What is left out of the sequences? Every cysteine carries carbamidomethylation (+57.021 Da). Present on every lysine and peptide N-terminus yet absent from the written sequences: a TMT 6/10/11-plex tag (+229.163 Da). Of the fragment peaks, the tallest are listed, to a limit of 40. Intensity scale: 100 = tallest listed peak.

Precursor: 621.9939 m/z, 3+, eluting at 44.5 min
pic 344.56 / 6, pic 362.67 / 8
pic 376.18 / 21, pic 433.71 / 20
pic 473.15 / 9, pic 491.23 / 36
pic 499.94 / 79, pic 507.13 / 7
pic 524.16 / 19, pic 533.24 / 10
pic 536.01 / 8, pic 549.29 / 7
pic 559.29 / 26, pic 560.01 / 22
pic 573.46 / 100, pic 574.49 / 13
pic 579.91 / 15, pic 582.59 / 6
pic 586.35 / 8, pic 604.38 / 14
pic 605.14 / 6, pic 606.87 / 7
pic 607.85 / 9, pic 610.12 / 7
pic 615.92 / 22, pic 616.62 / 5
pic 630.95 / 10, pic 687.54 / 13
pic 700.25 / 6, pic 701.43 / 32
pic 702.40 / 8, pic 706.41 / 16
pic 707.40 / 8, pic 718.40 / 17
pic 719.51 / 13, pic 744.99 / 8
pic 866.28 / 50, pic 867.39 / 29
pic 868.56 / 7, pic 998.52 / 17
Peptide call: no reliable match

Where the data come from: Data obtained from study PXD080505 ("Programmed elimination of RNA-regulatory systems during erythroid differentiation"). Species listed for the study: Homo sapiens and Mus musculus. The proteins were cleaved with trypsin. Fragmentation used: CID. Fragments were measured at unit resolution, so match them within 0.5 m/z.